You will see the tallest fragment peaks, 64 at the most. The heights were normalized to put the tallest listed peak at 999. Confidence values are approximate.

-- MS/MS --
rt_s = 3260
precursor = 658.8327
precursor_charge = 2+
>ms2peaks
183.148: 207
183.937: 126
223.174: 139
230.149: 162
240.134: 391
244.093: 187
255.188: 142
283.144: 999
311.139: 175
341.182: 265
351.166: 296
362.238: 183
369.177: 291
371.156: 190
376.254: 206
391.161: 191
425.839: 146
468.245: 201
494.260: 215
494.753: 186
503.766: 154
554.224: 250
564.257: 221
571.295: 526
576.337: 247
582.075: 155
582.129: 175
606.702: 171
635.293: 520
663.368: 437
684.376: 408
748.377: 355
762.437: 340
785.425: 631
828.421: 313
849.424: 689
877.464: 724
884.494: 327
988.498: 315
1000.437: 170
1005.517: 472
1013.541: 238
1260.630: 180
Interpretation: YFQDVSAETKK isolated at M+1 (90%)
Mods: none
Formula: C59H90N14O20
Calculated monoisotopic mass: 1314.6456 Da
Matched intensity: 37%
Cleavages seen: 6 of 10
Measured neutral mass: 1315.651 Da (M+1 peak)
Residues the ladder does not order: Y1-F2, A7-E8, T9-K11
Annotated peaks: 283.144 (a2) | 311.139 (b2) | 376.254 (y3) | 391.161 (internal FQD) | 494.260 (y9-H2O++) | 494.753 (y9-NH3++) | 554.224 (b4) | 576.337 (y5) | 663.368 (y6) | 762.437 (y7) | 877.464 (y8) | 988.498 (y9-NH3) | 1005.517 (y9)
Looks chimeric with: [Gln->pyro-Glu]-QKEVTLANQM[Oxidation]R, 2+, precursor 658.83. Ions: 240.134 (b2) | 369.177 (b3) | 468.245 (b4) | 564.257 (y4) | 635.293 (y5) | 748.377 (y6) | 849.424 (y7)

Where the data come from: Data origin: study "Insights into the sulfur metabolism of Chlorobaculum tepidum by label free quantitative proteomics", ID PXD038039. Sampled organism(s): Chlorobaculum tepidum TLS. Experimental condition: material: whole cell lysate; time: 40 hours post incubation. The enzyme used for digestion was trypsin. Peptides were fragmented with HCD.